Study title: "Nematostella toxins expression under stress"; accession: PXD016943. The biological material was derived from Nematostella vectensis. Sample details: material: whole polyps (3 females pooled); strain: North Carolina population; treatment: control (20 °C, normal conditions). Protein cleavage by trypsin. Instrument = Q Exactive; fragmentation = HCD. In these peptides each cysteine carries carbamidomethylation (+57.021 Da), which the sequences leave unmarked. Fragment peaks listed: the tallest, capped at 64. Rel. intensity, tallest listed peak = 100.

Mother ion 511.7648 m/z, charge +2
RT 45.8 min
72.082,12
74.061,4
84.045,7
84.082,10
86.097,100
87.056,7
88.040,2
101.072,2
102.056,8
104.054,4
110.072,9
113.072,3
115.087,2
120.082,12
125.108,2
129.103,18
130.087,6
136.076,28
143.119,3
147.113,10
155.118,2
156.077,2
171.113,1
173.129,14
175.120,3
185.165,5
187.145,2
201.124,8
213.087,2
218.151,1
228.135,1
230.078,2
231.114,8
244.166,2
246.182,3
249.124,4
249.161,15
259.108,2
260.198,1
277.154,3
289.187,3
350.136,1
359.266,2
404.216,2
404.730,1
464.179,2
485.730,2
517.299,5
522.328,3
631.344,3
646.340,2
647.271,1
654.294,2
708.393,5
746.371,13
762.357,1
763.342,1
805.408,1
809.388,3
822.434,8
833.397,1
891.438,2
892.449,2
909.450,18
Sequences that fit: {"IYDNLDAAK": "very strong"}
Formula: C45H71N11O16
Monoisotopic mass: 1021.5080 Da
Backbone bonds with an ion: 7 of 8
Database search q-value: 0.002
Protein: 40S ribosomal protein S24 (NEMVEDRAFT_v1g244934, A7SFM1)
Protein's organism: Nematostella vectensis
Termini: one end was not made by the enzyme
Marked peaks:
| m/z | ion |
|---|---|
| 147.113 | y1 |
| 218.151 | y2 |
| 289.187 | y3 |
| 404.216 | y4 |
| 517.299 | y5 |
| 631.344 | y6 |
| 746.371 | y7 |
| 277.154 | b2 |
| 129.103 | y1-H2O |
| 130.087 | y1-NH3 |
| 201.124 | y2-NH3 |
| 249.161 | a2 |
| 228.135 | int(NL) |
| 230.078 | int(DN) |
| 84.082 | imm K-NH3 |
| 86.097 | imm L/I |
| 87.056 | imm N |
| 88.040 | imm D |
| 136.076 | imm Y |